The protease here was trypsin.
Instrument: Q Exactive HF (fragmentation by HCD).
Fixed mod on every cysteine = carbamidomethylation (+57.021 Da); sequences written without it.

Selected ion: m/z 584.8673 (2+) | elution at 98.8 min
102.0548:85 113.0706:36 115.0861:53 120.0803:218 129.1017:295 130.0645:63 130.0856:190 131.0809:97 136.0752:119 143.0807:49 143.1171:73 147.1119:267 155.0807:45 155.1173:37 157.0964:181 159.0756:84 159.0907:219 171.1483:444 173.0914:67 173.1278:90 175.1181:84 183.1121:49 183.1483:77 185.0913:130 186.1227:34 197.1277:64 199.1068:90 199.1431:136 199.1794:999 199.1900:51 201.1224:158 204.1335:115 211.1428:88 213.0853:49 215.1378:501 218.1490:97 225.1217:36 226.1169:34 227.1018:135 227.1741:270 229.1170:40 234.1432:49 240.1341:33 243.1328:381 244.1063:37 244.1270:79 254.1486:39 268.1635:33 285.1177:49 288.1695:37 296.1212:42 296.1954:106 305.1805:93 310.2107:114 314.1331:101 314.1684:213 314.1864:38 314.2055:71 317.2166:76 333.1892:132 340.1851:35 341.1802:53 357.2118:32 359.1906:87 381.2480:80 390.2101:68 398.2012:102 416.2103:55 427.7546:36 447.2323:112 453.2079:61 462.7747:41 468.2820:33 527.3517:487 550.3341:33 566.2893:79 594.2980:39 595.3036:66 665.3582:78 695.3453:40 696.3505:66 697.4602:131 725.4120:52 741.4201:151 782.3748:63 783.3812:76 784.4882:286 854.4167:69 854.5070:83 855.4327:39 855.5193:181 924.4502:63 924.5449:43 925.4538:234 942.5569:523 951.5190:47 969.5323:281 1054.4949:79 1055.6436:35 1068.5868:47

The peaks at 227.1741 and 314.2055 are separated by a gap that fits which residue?
Here the gap is 87.0314, a match for serine (S) with its residue mass of 87.0320.

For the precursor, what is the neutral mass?
1167.720 Da, where the mass equals 2 times (m/z − 1.00728).

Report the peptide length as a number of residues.
It contains 12 residues.

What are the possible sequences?
  LLSASGLPLVAK	99%

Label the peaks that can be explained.
mz,ion
147.1119,y1
218.1490,y2
317.2166,y3
527.3517,y5
697.4602,y7
784.4882,y8
855.5193,y9
942.5569,y10
1055.6436,y11
227.1741,b2
314.2055,b3
129.1017,y1-H2O
130.0856,y1-NH3
201.1224,y2-NH3
924.5449,y10-H2O
462.7747,y10-H2O²⁺
296.1954,b3-H2O
199.1794,a2
268.1635,GLP internal
310.2107,PLV internal
359.1906,LSAS internal
381.2480,GLPL internal

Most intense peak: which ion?
Peak at m/z 199.1794, assigned a2: the first 2 residues (LL), charge 1+, minus CO.

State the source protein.
AT3g04650/F7O18_13 (At3g04650, Q9SR09, Arabidopsis thaliana), residues 263 to 274; number of other genes with the same peptide: 2.